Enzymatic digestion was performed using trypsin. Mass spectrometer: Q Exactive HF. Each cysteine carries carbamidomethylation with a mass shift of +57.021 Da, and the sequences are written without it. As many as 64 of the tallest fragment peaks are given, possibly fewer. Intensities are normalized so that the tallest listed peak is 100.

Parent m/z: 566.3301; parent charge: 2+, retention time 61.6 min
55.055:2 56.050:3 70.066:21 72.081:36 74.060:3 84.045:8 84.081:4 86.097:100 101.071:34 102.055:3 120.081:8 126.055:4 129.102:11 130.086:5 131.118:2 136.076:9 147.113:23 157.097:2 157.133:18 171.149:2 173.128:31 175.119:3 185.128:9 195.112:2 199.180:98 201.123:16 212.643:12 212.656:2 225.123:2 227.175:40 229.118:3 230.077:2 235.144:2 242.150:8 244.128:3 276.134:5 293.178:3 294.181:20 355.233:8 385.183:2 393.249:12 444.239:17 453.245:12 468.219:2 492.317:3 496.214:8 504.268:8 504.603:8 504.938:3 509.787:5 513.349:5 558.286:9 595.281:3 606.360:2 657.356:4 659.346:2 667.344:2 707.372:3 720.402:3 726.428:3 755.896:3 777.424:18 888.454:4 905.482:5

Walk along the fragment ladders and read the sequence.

With a charge of 2+, the precursor at m/z 566.3301 amounts to 1130.646 Da as a neutral molecule.

y ladder from the C-terminus, baseline water + proton = 19.018:
y1 147.113: +128.095 = K
y2 294.181: +147.068 = F
y3 393.249: +99.068 = V
y4 492.317: +99.068 = V
y5 606.360: +114.043 = N
y6 720.402: +114.042 = N
y7 777.424: +57.022 = G
y8 905.482: +128.058 = Q
Subtracting the last y ion from MH+: 226.17 = perhaps L/I + L/I

The b series is read from the N-terminus and starts from a proton (1.007):
b2 227.175: +226.168 = perhaps L/I + L/I
b3 355.233: +128.058 = Q

These steps get as far as <226.168>QGNNVVFK, leaving the gaps open.

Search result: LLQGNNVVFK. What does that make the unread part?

226.168: LL, 226.168 by calculation
Calculated mass 1130.645 Da; observed 1130.646 Da.

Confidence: 99%
Fragment matches: y1 147.113, y2 294.181, y3 393.249, y4 492.317, y5 606.360, y6 720.402, y7 777.424, y8 905.482, y8^2 453.245, y9^2 509.787, b2 227.175, b3 355.233, y1-H2O 129.102, y1-NH3 130.086, y8-NH3 888.454, a2 199.180, internal LQ 242.150, internal GNNV 385.183, imm(V) 72.081, imm(Q-NH3) 84.045, imm(K-NH3) 84.081, imm(L/I) 86.097, imm(Q) 101.071, imm(F) 120.081